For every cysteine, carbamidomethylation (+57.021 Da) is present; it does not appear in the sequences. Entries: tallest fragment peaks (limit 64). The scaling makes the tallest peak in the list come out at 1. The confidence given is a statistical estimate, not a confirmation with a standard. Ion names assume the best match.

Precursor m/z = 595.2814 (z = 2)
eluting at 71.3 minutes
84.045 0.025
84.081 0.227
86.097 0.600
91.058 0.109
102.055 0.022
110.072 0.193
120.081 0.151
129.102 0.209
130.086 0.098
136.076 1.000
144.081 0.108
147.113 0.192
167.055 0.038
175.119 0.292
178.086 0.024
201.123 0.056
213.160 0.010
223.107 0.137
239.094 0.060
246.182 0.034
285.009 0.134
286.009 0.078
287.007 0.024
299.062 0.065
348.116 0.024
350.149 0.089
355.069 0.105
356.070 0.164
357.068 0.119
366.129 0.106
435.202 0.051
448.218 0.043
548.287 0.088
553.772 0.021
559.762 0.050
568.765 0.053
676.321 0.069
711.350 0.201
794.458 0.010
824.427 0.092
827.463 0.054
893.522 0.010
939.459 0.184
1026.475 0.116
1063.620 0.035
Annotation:
y1 +R: 175.119
y3 +ME: 435.202
y4 +L: 548.287
y5 +Y: 711.350
y6 +L: 824.427
y7 +D: 939.459
b3 +YSD: 366.129
b3-H2O: 348.116
a2: 223.107
imm E-H2O: 84.045
imm L/I: 86.097
imm E: 102.055
imm Y: 136.076
Possible identities:
  YSDLYLMER | firm
Mods: none
Monoisotopic mass: 1188.5485 Da
Error: -0.2 ppm
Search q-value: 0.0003
Residues the ladder does not order: Y1-S2, M7-E8

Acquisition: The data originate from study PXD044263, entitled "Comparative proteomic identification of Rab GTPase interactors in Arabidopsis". The material is from Arabidopsis thaliana. Proteins were proteolysed with trypsin. The mass spectrometer was Q Exactive.